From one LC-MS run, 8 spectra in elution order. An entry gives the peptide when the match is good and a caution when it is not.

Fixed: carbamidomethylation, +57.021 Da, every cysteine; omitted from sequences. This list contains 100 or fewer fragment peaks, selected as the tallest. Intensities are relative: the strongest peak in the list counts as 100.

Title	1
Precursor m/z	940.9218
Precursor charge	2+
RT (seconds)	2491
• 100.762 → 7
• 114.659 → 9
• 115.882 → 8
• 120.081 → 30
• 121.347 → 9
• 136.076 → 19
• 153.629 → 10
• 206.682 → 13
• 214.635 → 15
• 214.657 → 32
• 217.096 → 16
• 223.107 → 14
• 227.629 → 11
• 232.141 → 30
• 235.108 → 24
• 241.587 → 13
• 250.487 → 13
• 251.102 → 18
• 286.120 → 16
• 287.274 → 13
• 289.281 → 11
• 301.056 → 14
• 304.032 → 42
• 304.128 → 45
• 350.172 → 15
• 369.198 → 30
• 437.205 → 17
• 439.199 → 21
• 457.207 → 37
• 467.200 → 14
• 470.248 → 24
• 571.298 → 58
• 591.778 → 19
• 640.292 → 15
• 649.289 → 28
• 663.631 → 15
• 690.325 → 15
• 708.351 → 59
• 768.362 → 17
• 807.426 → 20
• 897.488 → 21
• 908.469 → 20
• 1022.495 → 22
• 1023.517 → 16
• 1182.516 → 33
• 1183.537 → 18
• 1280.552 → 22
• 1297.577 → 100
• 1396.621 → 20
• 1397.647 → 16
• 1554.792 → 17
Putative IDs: {"FSSYVNCN[Deamidated]TVHTTHGR": "about even"}
Neutral mass: 1879.829 Da
Assigned peaks:
| m/z | ion |
|---|---|
| 232.141 | y2 +GR |
| 369.198 | y3 +H |
| 470.248 | y4 +T |
| 571.298 | y5 +T |
| 708.351 | y6 +H |
| 807.426 | y7 +V |
| 908.469 | y8 +T |
| 1183.537 | y10 +CN[Deamidated] |
| 1297.577 | y11 +N |
| 649.289 | y11^2 |
| 1396.621 | y12 +V |
| 235.108 | b2 +FS |
| 1280.552 | y11-NH3 |
| 640.292 | y11-H2O^2 |
| 217.096 | b2-H2O |
| 304.128 | b3-H2O |
| 467.200 | b4-H2O |
| 223.107 | SY-CO internal |
| 251.102 | SY internal |
| 350.172 | SYV internal |
| 437.205 | SSYV internal |
| 120.081 | F immonium |
| 136.076 | Y immonium |

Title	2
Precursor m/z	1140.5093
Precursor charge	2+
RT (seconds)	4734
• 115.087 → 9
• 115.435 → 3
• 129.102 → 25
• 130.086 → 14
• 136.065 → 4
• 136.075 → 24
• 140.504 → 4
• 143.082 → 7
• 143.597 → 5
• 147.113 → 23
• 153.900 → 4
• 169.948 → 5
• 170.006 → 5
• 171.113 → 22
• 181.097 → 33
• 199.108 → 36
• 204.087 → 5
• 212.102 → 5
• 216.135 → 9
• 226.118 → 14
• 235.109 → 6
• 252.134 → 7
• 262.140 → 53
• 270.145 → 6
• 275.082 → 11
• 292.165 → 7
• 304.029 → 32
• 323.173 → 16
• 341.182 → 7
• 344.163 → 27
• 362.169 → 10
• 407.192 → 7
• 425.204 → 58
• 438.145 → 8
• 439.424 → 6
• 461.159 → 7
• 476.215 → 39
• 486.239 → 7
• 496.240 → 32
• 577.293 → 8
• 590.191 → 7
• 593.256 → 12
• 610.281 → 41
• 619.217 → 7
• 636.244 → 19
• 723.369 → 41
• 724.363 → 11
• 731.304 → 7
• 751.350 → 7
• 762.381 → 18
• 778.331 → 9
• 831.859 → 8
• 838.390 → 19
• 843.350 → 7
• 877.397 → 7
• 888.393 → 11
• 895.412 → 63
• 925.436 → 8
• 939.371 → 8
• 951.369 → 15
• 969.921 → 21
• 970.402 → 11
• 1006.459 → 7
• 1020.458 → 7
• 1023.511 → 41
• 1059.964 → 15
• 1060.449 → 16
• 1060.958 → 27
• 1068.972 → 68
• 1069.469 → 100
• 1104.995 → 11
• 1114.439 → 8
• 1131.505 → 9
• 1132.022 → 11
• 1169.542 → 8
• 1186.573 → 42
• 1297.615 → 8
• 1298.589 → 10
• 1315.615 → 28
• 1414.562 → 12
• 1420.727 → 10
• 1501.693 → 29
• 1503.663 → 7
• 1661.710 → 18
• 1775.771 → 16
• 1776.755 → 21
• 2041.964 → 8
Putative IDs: {"AAPTYNCWEYKGDINAYDK picked at isotope +1": "almost certain"}
Chemical formula: C102H143N25O33S; Neutral mass: 2279.004 Da (M+1 peak)
Assigned peaks:
| m/z | ion |
|---|---|
| 147.113 | y1 +K |
| 262.140 | y2 +D |
| 425.204 | y3 +Y |
| 496.240 | y4 +A |
| 610.281 | y5 +N |
| 723.369 | y6 +I |
| 838.390 | y7 +D |
| 895.412 | y8 +G |
| 1023.511 | y9 +K |
| 1186.573 | y10 +Y |
| 1315.615 | y11 +E |
| 1501.693 | y12 +W |
| 751.350 | y12^2 |
| 1661.710 | y13 +C |
| 1775.771 | y14 +N |
| 888.393 | y14^2 |
| 969.921 | y15^2 +Y |
| 1068.972 | y17^2 +PT |
| 143.082 | b2 +AA |
| 341.182 | b4 +PT |
| 129.102 | y1-H2O |
| 130.086 | y1-NH3 |
| 407.192 | y3-H2O |
| 593.256 | y5-NH3 |
| 877.397 | y8-H2O |
| 1169.542 | y10-NH3 |
| 1297.615 | y11-H2O |
| 1298.589 | y11-NH3 |
| 1059.964 | y17-H2O^2 |
| 1060.449 | y17-NH3^2 |
| 323.173 | b4-H2O |
| 486.239 | b5-H2O |
| 115.087 | a2 |
| 1131.505 | precursor-NH3^2 |
| 171.113 | PT-CO internal |
| 181.097 | PT-H2O internal |
| 199.108 | PT internal |
| 235.109 | AY internal |
| 252.134 | APT-H2O internal |
| 270.145 | APT internal |
| 275.082 | NC internal |
| 292.165 | YK internal |
| 344.163 | PTY-H2O internal |
| 362.169 | PTY internal |
| 438.145 | YNC internal |
| 461.159 | NCW internal |
| 476.215 | PTYN internal |
| 636.244 | PTYNC internal |
| 136.075 | Y immonium |
| 1060.958 | y17-NH3^2 iso1 |
| 1069.469 | y17^2 iso1 |

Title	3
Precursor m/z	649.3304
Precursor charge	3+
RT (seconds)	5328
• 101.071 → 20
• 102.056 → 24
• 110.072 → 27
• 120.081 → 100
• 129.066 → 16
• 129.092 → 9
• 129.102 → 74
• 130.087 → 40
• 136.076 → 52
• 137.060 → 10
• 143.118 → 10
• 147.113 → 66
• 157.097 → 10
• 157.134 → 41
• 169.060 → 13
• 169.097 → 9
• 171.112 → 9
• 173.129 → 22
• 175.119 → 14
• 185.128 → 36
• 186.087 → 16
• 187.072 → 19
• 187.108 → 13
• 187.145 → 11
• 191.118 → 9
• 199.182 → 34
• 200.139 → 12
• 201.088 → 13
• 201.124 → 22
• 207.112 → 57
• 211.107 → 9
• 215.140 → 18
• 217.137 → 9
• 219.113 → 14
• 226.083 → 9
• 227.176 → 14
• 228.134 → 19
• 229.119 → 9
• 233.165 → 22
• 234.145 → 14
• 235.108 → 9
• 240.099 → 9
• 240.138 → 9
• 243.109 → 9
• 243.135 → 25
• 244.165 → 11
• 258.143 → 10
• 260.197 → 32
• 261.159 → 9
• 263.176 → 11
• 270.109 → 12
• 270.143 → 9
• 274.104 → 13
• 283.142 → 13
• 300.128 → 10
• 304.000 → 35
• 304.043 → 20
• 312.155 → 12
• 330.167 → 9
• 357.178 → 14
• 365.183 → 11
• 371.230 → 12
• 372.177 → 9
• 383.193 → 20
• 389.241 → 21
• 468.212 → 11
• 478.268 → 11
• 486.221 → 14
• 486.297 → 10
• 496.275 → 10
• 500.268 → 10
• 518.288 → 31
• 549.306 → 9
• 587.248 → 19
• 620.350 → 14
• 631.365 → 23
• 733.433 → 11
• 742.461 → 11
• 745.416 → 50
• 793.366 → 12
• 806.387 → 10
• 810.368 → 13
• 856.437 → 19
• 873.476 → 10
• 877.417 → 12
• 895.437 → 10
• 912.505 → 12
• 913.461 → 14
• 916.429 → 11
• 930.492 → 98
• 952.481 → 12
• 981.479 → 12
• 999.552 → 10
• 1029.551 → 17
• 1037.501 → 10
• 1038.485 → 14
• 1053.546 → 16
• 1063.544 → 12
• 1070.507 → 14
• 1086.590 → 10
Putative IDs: {"LAESIESGEVGQNLEEIK picked at isotope +1": "almost certain"}
Chemical formula: C82H137N21O33; Neutral mass: 1944.969 Da (M+1 peak)
Assigned peaks:
| m/z | ion |
|---|---|
| 147.113 | y1 +K |
| 260.197 | y2 +I |
| 389.241 | y3 +E |
| 518.288 | y4 +E |
| 631.365 | y5 +L |
| 745.416 | y6 +N |
| 873.476 | y7 +Q |
| 930.492 | y8 +G |
| 1029.551 | y9 +V |
| 185.128 | b2 +LA |
| 916.429 | b9 |
| 129.102 | y1-H2O |
| 130.087 | y1-NH3 |
| 371.230 | y3-H2O |
| 500.268 | y4-H2O |
| 856.437 | y7-NH3 |
| 913.461 | y8-NH3 |
| 383.193 | b4-H2O |
| 496.275 | b5-H2O |
| 157.134 | a2 |
| 274.104 | ESG internal |
| 300.128 | GQN internal |
| 312.155 | ESI-H2O internal |
| 330.167 | ESI internal |
| 357.178 | NLE internal |
| 372.177 | LEE internal |
| 486.221 | NLEE internal |
| 101.071 | Q immonium |
| 102.056 | E immonium |

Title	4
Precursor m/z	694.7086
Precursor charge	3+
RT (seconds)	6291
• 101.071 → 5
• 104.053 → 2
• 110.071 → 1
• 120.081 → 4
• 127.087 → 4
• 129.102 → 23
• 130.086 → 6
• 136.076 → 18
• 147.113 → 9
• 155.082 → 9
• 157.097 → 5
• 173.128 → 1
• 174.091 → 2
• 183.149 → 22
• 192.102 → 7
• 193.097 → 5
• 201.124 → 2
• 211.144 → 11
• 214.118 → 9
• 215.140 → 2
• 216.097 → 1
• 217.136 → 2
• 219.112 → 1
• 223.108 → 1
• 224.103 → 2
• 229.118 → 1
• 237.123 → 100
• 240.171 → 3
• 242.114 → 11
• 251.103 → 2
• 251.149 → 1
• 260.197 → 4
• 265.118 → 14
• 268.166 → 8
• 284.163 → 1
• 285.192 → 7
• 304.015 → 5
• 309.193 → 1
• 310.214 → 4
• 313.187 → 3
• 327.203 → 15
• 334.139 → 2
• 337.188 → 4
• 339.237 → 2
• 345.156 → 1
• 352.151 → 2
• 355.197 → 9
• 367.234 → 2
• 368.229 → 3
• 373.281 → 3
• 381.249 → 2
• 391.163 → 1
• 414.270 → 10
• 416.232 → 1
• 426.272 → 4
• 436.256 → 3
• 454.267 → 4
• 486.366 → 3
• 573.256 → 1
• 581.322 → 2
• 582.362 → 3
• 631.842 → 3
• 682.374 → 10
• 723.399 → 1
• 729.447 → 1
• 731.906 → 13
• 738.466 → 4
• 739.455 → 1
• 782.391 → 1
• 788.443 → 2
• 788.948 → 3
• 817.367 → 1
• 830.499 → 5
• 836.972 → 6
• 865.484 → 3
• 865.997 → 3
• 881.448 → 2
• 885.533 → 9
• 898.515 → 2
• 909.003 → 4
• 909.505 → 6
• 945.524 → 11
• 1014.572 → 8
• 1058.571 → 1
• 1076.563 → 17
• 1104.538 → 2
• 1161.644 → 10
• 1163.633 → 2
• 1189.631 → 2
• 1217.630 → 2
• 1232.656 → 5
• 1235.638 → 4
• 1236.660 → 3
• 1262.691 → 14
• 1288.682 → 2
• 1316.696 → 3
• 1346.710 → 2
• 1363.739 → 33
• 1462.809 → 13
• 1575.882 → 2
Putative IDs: {"TYSGPIVTTFEFRPAPGIK picked at isotope +1": "almost certain"}
Chemical formula: C98H149N23O27; Neutral mass: 2081.104 Da (M+1 peak)
Assigned peaks:
| m/z | ion |
|---|---|
| 147.113 | y1 +K |
| 260.197 | y2 +I |
| 414.270 | y4 +PG |
| 582.362 | y6 +PA |
| 738.466 | y7 +R |
| 885.533 | y8 +F |
| 1014.572 | y9 +E |
| 1161.644 | y10 +F |
| 581.322 | y10^2 |
| 1262.691 | y11 +T |
| 631.842 | y11^2 |
| 1363.739 | y12 +T |
| 682.374 | y12^2 |
| 1462.809 | y13 +V |
| 731.906 | y13^2 |
| 1575.882 | y14 +I |
| 788.443 | y14^2 |
| 836.972 | y15^2 +P |
| 865.484 | y16^2 +G |
| 909.003 | y17^2 +S |
| 265.118 | b2 +TY |
| 352.151 | b3 +S |
| 129.102 | y1-H2O |
| 130.086 | y1-NH3 |
| 1346.710 | y12-NH3 |
| 723.399 | y13-NH3^2 |
| 334.139 | b3-H2O |
| 391.163 | b4-H2O |
| 237.123 | a2 |
| 127.087 | GP-CO internal |
| 155.082 | GP internal |
| 173.128 | VT-CO internal |
| 183.149 | PI-CO internal |
| 201.124 | VT internal |
| 211.144 | PI internal |
| 223.108 | YS-CO internal |
| 224.103 | SGP-H2O internal |
| 242.114 | SGP internal |
| 251.103 | YS internal |
| 268.166 | GPI internal |
| 310.214 | PIV internal |
| 355.197 | SGPI internal |
| 367.234 | GPIV internal |
| 436.256 | PAPGI internal |
| 120.081 | F immonium |
| 136.076 | Y immonium |
| 788.948 | y14^2 iso1 |
| 909.505 | y17^2 iso1 |

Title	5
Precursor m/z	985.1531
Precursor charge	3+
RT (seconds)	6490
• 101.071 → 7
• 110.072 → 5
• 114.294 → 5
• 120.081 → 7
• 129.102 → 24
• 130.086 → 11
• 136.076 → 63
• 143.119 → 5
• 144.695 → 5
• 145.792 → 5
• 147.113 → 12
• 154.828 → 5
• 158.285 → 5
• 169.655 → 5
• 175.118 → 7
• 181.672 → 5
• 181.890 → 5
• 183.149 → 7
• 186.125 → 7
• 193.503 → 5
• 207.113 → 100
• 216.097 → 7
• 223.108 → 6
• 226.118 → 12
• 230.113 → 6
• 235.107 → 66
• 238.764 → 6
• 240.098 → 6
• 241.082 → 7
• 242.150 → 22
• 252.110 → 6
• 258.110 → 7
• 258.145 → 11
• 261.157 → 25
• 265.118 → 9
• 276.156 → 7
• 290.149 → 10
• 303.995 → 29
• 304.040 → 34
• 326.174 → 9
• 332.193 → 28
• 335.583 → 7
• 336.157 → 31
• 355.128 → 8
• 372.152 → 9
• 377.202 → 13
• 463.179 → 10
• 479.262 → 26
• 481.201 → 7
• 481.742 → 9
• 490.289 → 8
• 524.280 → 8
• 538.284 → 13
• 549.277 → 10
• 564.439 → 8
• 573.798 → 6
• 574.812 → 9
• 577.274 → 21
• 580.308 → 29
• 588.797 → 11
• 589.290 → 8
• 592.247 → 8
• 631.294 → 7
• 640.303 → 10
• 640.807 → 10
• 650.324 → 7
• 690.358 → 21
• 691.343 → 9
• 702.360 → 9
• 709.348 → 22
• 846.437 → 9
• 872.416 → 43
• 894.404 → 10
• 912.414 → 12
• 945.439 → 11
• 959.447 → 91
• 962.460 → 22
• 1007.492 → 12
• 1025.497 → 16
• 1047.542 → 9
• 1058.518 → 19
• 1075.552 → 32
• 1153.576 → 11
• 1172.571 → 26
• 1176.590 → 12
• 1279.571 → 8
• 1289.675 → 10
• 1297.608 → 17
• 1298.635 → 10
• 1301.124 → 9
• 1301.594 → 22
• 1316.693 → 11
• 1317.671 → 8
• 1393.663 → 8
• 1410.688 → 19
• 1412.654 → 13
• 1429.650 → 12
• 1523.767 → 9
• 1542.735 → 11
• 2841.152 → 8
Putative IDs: {"AYTPLDNHIQSGILQENVSYETFANK picked at isotope +1": "almost certain"}
Chemical formula: C131H198N34O44; Neutral mass: 2952.437 Da (M+1 peak)
Assigned peaks:
| m/z | ion |
|---|---|
| 147.113 | y1 +K |
| 261.157 | y2 +N |
| 332.193 | y3 +A |
| 479.262 | y4 +F |
| 580.308 | y5 +T |
| 709.348 | y6 +E |
| 872.416 | y7 +Y |
| 959.447 | y8 +S |
| 1058.518 | y9 +V |
| 1172.571 | y10 +N |
| 1301.594 | y11 +E |
| 1429.650 | y12 +Q |
| 1542.735 | y13 +L |
| 235.107 | b2 +AY |
| 336.157 | b3 +T |
| 912.414 | b8 |
| 1025.497 | b9 +I |
| 1153.576 | b10 +Q |
| 1297.608 | b12 +SG |
| 1410.688 | b13 +I |
| 1523.767 | b14 +L |
| 129.102 | y1-H2O |
| 130.086 | y1-NH3 |
| 691.343 | y6-H2O |
| 1412.654 | y12-NH3 |
| 894.404 | b8-H2O |
| 1007.492 | b9-H2O |
| 640.303 | b12-H2O^2 |
| 640.807 | b12-NH3^2 |
| 1393.663 | b13-NH3 |
| 207.113 | a2 |
| 216.097 | QS internal |
| 230.113 | QE-CO internal |
| 240.098 | QE-H2O internal |
| 242.150 | IQ internal |
| 252.110 | NH internal |
| 258.110 | QE internal |
| 258.145 | SGI internal |
| 265.118 | YT internal |
| 326.174 | PLD internal |
| 372.152 | QEN internal |
| 577.274 | PLDNH internal |
| 690.358 | PLDNHI internal |
| 101.071 | Q immonium |
| 110.072 | H immonium |
| 120.081 | F immonium |
| 136.076 | Y immonium |

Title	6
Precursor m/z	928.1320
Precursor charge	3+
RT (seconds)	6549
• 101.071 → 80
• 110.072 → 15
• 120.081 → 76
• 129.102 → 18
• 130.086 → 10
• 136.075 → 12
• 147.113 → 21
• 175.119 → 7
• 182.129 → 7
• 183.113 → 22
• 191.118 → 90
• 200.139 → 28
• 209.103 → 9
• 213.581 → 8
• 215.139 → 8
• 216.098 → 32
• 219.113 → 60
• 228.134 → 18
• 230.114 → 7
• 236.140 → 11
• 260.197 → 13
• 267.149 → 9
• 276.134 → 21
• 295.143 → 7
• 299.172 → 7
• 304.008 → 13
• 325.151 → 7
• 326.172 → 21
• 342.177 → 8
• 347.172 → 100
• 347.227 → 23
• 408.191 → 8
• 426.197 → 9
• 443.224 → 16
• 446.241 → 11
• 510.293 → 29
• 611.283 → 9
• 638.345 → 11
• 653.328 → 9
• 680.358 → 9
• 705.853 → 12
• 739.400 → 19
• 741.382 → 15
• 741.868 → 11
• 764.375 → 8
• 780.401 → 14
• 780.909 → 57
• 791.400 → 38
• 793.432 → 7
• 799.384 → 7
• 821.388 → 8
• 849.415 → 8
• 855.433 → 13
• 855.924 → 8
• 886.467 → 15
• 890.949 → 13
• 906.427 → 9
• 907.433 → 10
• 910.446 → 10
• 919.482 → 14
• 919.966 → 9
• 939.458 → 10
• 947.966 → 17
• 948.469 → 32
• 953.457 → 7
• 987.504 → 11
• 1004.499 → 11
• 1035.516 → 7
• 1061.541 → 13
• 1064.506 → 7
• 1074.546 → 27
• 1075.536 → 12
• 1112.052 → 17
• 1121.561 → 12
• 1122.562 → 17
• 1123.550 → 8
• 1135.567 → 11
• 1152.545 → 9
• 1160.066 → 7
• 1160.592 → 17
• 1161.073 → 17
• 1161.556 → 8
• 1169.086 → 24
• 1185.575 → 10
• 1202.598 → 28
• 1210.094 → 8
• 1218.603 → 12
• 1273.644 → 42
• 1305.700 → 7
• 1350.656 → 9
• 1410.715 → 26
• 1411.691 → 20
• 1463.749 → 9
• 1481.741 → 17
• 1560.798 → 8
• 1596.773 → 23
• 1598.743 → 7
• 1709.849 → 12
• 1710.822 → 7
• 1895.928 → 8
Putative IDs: {"AFQVNTNINALN[Deamidated]AHAQSTFTQYSLK": "almost certain"}
Chemical formula: C123H188N34O40; Neutral mass: 2781.374 Da
Assigned peaks:
| m/z | ion |
|---|---|
| 147.113 | y1 +K |
| 260.197 | y2 +L |
| 347.227 | y3 +S |
| 510.293 | y4 +Y |
| 638.345 | y5 +Q |
| 739.400 | y6 +T |
| 886.467 | y7 +F |
| 987.504 | y8 +T |
| 1074.546 | y9 +S |
| 1202.598 | y10 +Q |
| 1273.644 | y11 +A |
| 1410.715 | y12 +H |
| 705.853 | y12^2 |
| 1481.741 | y13 +A |
| 741.382 | y13^2 |
| 1596.773 | y14 +N[Deamidated] |
| 1709.849 | y15 +L |
| 855.433 | y15^2 |
| 890.949 | y16^2 +A |
| 947.966 | y17^2 +N |
| 1004.499 | y18^2 +I |
| 1061.541 | y19^2 +N |
| 1112.052 | y20^2 +T |
| 1169.086 | y21^2 +N |
| 219.113 | b2 +AF |
| 347.172 | b3 +Q |
| 446.241 | b4 +V |
| 1218.603 | b22^2 |
| 129.102 | y1-H2O |
| 130.086 | y1-NH3 |
| 1185.575 | y10-NH3 |
| 1463.749 | y13-H2O |
| 939.458 | y17-NH3^2 |
| 1160.066 | y21-H2O^2 |
| 1210.094 | y22-NH3^2 |
| 1064.506 | b20-NH3^2 |
| 191.118 | a2 |
| 200.139 | QV-CO internal |
| 209.103 | AH internal |
| 216.098 | NT internal |
| 228.134 | QV internal |
| 230.114 | TQ internal |
| 276.134 | FQ internal |
| 299.172 | INA internal |
| 342.177 | QVN internal |
| 443.224 | QVNT internal |
| 101.071 | Q immonium |
| 110.072 | H immonium |
| 120.081 | F immonium |
| 136.075 | Y immonium |
| 948.469 | y17^2 iso1 |

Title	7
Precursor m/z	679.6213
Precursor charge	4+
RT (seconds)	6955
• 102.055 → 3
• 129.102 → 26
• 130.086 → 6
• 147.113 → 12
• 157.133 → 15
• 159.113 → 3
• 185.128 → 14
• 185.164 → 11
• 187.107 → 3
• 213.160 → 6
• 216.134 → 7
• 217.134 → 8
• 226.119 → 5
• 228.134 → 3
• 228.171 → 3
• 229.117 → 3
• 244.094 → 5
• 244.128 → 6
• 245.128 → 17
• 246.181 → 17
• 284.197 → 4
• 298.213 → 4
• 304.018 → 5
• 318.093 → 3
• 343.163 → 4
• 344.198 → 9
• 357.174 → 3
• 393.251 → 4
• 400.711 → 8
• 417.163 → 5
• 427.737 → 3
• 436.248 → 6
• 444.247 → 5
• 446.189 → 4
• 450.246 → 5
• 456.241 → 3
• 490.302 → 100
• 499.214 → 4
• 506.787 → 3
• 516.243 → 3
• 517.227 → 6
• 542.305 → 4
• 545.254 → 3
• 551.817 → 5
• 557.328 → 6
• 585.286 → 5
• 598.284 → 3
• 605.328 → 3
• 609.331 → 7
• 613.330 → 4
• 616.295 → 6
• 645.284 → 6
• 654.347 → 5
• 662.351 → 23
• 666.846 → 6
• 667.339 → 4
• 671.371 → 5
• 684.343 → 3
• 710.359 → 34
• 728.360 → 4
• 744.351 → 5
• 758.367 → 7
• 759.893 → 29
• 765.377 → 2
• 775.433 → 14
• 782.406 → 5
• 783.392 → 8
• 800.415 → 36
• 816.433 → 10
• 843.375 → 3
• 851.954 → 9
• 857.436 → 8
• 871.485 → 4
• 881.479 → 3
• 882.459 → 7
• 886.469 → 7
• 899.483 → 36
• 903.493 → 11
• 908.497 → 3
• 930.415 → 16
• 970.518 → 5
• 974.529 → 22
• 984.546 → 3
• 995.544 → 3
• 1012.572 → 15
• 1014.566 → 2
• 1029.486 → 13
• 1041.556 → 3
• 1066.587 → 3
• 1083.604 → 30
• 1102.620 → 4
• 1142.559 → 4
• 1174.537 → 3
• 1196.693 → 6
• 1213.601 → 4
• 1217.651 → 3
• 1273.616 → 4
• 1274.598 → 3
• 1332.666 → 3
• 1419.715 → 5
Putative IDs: {"SKVELNEVLAIVSDDKAQIGDPFVK picked at isotope +1": "almost certain"}
Chemical formula: C121H200N30O40; Neutral mass: 2714.456 Da (M+1 peak)
Assigned peaks:
| m/z | ion |
|---|---|
| 147.113 | y1 +K |
| 246.181 | y2 +V |
| 393.251 | y3 +F |
| 490.302 | y4 +P |
| 605.328 | y5 +D |
| 662.351 | y6 +G |
| 775.433 | y7 +I |
| 903.493 | y8 +Q |
| 974.529 | y9 +A |
| 1102.620 | y10 +K |
| 551.817 | y10^2 |
| 1217.651 | y11 +D |
| 609.331 | y11^2 |
| 666.846 | y12^2 +D |
| 1419.715 | y13 +S |
| 710.359 | y13^2 |
| 759.893 | y14^2 +V |
| 816.433 | y15^2 +I |
| 851.954 | y16^2 +A |
| 908.497 | y17^2 +L |
| 216.134 | b2 +SK |
| 444.247 | b4 +VE |
| 557.328 | b5 +L |
| 671.371 | b6 +N |
| 800.415 | b7 +E |
| 400.711 | b7^2 |
| 899.483 | b8 +V |
| 450.246 | b8^2 |
| 1012.572 | b9 +L |
| 506.787 | b9^2 |
| 1083.604 | b10 +A |
| 542.305 | b10^2 |
| 1196.693 | b11 +I |
| 970.518 | b18^2 |
| 129.102 | y1-H2O |
| 130.086 | y1-NH3 |
| 228.171 | y2-H2O |
| 886.469 | y8-NH3 |
| 654.347 | b6-NH3 |
| 782.406 | b7-H2O |
| 783.392 | b7-NH3 |
| 881.479 | b8-H2O |
| 882.459 | b8-NH3 |
| 995.544 | b9-NH3 |
| 1066.587 | b10-NH3 |
| 871.485 | a8 |
| 157.133 | LA-CO internal |
| 159.113 | VS-CO internal |
| 185.128 | LA internal |
| 185.164 | VL-CO internal |
| 187.107 | VS internal |
| 213.160 | VL internal |
| 217.134 | PF-CO internal |
| 228.134 | LN internal |
| 229.117 | VE internal |
| 244.094 | NE internal |
| 244.128 | DK internal |
| 245.128 | PF internal |
| 284.197 | VLA internal |
| 298.213 | LAI internal |
| 318.093 | SDD internal |
| 343.163 | NEV internal |
| 344.198 | PFV internal |
| 357.174 | ELN internal |
| 417.163 | VSDD internal |
| 446.189 | SDDK internal |
| 456.241 | VELN internal |
| 102.055 | E immonium |

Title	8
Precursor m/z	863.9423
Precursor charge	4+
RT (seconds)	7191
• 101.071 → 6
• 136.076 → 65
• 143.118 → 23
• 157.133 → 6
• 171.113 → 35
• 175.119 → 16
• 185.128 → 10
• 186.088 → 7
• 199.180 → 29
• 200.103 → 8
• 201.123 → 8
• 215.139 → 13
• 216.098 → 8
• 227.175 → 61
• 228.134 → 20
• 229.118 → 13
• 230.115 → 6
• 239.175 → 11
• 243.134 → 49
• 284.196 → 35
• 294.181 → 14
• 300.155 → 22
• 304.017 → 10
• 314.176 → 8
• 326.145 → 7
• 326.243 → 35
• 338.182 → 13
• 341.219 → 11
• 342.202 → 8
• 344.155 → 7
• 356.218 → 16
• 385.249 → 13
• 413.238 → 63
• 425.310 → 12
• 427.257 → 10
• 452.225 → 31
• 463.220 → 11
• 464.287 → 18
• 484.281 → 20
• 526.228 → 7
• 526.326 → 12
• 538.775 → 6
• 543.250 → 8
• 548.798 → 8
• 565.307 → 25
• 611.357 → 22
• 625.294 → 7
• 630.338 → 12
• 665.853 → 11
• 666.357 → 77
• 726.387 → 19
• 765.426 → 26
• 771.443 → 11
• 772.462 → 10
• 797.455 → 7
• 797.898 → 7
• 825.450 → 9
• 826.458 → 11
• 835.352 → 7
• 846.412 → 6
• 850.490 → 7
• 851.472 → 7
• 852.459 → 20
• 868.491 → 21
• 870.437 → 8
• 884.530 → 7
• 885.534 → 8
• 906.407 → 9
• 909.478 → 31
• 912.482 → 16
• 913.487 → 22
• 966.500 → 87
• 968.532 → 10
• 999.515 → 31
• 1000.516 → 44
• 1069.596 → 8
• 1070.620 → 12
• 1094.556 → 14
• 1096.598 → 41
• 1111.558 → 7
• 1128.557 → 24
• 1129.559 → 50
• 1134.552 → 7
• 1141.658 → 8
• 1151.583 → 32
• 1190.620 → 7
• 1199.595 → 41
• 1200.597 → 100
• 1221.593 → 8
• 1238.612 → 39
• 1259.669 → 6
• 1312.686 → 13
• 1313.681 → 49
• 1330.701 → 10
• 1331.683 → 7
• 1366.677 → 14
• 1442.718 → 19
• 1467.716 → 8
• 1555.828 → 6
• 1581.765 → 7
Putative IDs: {"ILVVGGGNSAVEYAIDLAQNTQSGQGGSVTLNYR picked at isotope +1": "almost certain"}
Chemical formula: C148H239N43O52; Neutral mass: 3451.740 Da (M+1 peak)
Assigned peaks:
| m/z | ion |
|---|---|
| 175.119 | y1 +R |
| 338.182 | y2 +Y |
| 452.225 | y3 +N |
| 565.307 | y4 +L |
| 666.357 | y5 +T |
| 765.426 | y6 +V |
| 852.459 | y7 +S |
| 909.478 | y8 +G |
| 966.500 | y9 +G |
| 1094.556 | y10 +Q |
| 1151.583 | y11 +G |
| 1238.612 | y12 +S |
| 1366.677 | y13 +Q |
| 1467.716 | y14 +T |
| 1581.765 | y15 +N |
| 227.175 | b2 +IL |
| 326.243 | b3 +V |
| 425.310 | b4 +V |
| 797.455 | b9 |
| 868.491 | b10 +A |
| 1096.598 | b12 +VE |
| 1259.669 | b13 +Y |
| 1330.701 | b14 +A |
| 538.775 | y10-H2O^2 |
| 1134.552 | y11-NH3 |
| 1221.593 | y12-NH3 |
| 846.412 | y16-H2O^2 |
| 1312.686 | b14-H2O |
| 1313.681 | b14-NH3 |
| 199.180 | a2 |
| 143.118 | AV-CO internal |
| 157.133 | AI-CO internal |
| 171.113 | AV internal |
| 185.128 | AI internal |
| 186.088 | GQ internal |
| 200.103 | AQ internal |
| 201.123 | VT internal |
| 215.139 | TL internal |
| 216.098 | NT internal |
| 228.134 | LN internal |
| 229.118 | VE internal |
| 230.115 | TQ internal |
| 300.155 | AVE internal |
| 326.145 | QNT-H2O internal |
| 342.202 | IDL internal |
| 344.155 | QNT internal |
| 413.238 | AIDL internal |
| 463.220 | AVEY internal |
| 101.071 | Q immonium |
| 136.076 | Y immonium |

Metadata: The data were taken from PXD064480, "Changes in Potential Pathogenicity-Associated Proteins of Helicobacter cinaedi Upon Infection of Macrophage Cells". Sample organism: Helicobacter cinaedi CCUG 18818 = ATCC BAA-847. Sample details: strain: ATCC BAA-847. Digested with trypsin. Data were collected on Q Exactive HF.